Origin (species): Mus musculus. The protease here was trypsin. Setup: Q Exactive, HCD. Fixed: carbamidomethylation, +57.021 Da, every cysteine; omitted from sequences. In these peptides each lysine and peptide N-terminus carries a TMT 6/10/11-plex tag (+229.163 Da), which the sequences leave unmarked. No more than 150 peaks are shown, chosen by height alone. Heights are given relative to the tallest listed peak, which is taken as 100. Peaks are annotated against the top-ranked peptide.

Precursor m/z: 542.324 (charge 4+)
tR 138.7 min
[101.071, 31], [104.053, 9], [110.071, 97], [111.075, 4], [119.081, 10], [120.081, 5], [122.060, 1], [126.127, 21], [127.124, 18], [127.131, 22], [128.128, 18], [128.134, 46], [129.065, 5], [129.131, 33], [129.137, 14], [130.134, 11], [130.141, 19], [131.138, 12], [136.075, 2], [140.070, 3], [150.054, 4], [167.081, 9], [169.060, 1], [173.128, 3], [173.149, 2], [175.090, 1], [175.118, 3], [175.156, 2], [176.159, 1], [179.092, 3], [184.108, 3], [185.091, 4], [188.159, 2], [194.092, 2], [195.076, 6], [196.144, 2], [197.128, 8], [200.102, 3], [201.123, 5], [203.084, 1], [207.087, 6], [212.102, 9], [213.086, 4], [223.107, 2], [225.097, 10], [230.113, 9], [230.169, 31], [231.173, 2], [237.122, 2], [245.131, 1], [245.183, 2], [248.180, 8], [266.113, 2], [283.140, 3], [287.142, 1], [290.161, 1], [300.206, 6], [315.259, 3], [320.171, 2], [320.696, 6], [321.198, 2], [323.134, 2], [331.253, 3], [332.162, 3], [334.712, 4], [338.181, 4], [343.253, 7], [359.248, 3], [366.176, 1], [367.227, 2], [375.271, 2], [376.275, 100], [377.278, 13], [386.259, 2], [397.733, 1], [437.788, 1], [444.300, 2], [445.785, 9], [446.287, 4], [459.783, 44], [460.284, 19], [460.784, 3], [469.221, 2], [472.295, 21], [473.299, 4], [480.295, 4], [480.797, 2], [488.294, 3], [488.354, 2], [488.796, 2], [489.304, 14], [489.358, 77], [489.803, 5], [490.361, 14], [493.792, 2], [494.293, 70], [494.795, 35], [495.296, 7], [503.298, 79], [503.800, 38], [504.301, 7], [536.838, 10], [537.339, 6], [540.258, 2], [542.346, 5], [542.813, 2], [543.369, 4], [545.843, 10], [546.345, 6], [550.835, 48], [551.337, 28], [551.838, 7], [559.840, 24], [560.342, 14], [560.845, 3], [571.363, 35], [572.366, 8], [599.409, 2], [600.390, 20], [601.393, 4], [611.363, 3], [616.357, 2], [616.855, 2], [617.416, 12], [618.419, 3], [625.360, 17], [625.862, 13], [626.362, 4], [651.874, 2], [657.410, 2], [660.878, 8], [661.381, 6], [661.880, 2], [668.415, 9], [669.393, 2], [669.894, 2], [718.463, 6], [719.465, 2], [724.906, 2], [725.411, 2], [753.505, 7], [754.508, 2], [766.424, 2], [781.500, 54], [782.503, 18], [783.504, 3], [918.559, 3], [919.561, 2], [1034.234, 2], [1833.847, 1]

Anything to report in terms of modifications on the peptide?
No, none.

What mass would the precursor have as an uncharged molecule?
2165.267 Da; that is (m/z − 1.00728) times 4.

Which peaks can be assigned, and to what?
[(376.28, "y1"), (489.36, "y2"), (245.18, "y2++"), (617.42, "y3"), (718.46, "y4"), (343.25, "b1"), (472.30, "b2"), (571.36, "b3"), (668.42, "b4"), (781.50, "b5"), (918.56, "b6"), (459.78, "b6++"), (503.30, "b7++"), (559.84, "b8++"), (625.36, "b9++"), (660.88, "b10++"), (724.91, "b11++"), (359.25, "y1-NH3"), (599.41, "y3-H2O"), (600.39, "y3-NH3"), (494.29, "b7-H2O++"), (550.84, "b8-H2O++"), (616.36, "b9-H2O++"), (651.87, "b10-H2O++"), (766.42, "b12-H2O++"), (315.26, "a1"), (444.30, "a2"), (753.51, "a5"), (173.13, "SL-CO internal"), (175.09, "MA-CO internal"), (197.13, "VP internal"), (200.10, "AQ internal"), (201.12, "SL internal"), (203.08, "MA internal"), (207.09, "HS-H2O internal"), (212.10, "QT-H2O internal"), (225.10, "HS internal"), (230.11, "QT internal"), (245.13, "LM internal"), (320.17, "LHS-H2O internal"), (332.16, "SLM internal"), (338.18, "LHS internal"), (469.22, "HSLM internal"), (101.07, "Q immonium"), (104.05, "M immonium"), (110.07, "H immonium"), (230.17, "tag ion"), (126.13, "reporter"), (127.12, "reporter"), (127.13, "reporter"), (128.13, "reporter"), (128.13, "reporter"), (129.13, "reporter"), (129.14, "reporter"), (130.13, "reporter"), (130.14, "reporter"), (131.14, "reporter"), (111.08, "H immonium isotope"), (231.17, "tag ion isotope"), (377.28, "y1 isotope"), (460.28, "b6++ isotope"), (460.78, "b6++ 2nd isotope"), (473.30, "b2 isotope"), (490.36, "y2 isotope"), (494.80, "b7-H2O++ isotope"), (495.30, "b7-H2O++ 2nd isotope"), (503.80, "b7++ isotope"), (504.30, "b7++ 2nd isotope"), (551.34, "b8-H2O++ isotope"), (551.84, "b8-H2O++ 2nd isotope"), (560.34, "b8++ isotope"), (560.85, "b8++ 2nd isotope"), (572.37, "b3 isotope"), (601.39, "y3-NH3 isotope"), (616.86, "b9-H2O++ isotope"), (618.42, "y3 isotope"), (625.86, "b9++ isotope"), (626.36, "b9++ 2nd isotope"), (661.38, "b10++ isotope"), (661.88, "b10++ 2nd isotope"), (719.47, "y4 isotope"), (725.41, "b11++ isotope"), (754.51, "a5 isotope"), (782.50, "b5 isotope"), (783.50, "b5 2nd isotope"), (919.56, "b6 isotope")]

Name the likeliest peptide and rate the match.
- IEVPLHSLMAQTQLK	99%

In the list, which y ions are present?
y1, y2, y3 and y4.

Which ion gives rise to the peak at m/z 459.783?
mz=459.783; ion=b6++; description=the first 6 residues (IEVPLH), charge 2+

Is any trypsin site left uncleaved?
There are none.